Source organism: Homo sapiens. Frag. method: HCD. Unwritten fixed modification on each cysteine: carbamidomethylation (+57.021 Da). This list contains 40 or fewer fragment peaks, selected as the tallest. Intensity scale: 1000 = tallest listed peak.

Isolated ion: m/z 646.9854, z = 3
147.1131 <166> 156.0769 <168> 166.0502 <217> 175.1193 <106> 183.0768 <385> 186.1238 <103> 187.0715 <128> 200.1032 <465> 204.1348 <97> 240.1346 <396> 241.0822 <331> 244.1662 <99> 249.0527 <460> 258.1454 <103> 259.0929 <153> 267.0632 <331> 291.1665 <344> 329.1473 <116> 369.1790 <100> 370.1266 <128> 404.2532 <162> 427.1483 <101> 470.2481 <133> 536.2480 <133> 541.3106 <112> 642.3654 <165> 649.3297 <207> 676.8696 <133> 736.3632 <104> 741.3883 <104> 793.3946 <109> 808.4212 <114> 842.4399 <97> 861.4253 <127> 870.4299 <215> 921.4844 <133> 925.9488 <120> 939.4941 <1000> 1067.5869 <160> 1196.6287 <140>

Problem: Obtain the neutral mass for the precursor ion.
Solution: It comes to 1937.934 Da, via (m/z − 1.00728) × 3.

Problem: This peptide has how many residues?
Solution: Length: 18 residues.

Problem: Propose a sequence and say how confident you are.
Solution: AQEEEGVEKPAETHLSGK
ID confidence: very high

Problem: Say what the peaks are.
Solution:
  147.1131 y1
  204.1348 y2
  291.1665 y3
  404.2532 y4
  541.3106 y5
  642.3654 y6
  842.4399 y8
  939.4941 y9
  470.2481 y9++
  1067.5869 y10
  1196.6287 y11
  676.8696 y13++
  741.3883 y14++
  870.4299 y16++
  200.1032 b2
  329.1473 b3
  186.1238 y2-H2O
  921.4844 y9-H2O
  861.4253 y16-H2O++
  925.9488 y17-NH3++
  183.0768 b2-NH3
  187.0715 internal-EG
  240.1346 internal-EK-H2O
  241.0822 internal-EE-H2O
  258.1454 internal-EK
  259.0929 internal-EE
  536.2480 internal-PAETH
  649.3297 internal-PAETHL

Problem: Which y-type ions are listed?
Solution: y1, y2, y3, y4, y5, y6, y8, y9, y10, y11, y13, y14 and y16.

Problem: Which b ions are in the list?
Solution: b2 and b3.